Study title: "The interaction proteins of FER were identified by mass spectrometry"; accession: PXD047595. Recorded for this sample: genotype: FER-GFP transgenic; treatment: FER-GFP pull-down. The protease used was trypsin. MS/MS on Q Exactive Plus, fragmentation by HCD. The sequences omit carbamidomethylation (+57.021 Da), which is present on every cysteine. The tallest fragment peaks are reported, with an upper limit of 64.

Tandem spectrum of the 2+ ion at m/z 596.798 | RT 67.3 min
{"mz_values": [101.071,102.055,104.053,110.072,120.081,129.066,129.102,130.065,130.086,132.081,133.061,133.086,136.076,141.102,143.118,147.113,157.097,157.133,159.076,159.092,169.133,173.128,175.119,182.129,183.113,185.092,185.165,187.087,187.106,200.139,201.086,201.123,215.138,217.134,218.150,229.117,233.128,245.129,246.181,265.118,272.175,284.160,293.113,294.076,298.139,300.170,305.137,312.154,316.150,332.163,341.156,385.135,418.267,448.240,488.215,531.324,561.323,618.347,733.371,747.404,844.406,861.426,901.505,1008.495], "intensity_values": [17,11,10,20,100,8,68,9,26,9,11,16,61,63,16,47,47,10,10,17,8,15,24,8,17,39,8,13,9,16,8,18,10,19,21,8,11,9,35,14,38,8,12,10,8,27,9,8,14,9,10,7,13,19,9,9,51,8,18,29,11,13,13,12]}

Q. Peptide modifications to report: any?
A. None.

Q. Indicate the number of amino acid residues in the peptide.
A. 11 residues.

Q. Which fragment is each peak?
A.
y1	147.11
y2	218.15
y4	418.27
y6	618.35
y7	733.37
y8	861.43
y9	1008.50
b2	185.09
b3	332.16
y1-H2O	129.10
y1-NH3	130.09
y2-H2O	200.14
y2-NH3	201.12
y8-NH3	844.41
a2	157.10
int. PFQD	488.22
imm. Q	101.07
imm. E	102.06
imm. F	120.08

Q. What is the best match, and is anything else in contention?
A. SPFQDAESIAK (very high)

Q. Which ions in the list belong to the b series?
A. b2 and b3.

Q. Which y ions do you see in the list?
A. y1, y2, y4, y6, y7, y8 and y9.

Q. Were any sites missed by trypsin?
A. No missed cleavages.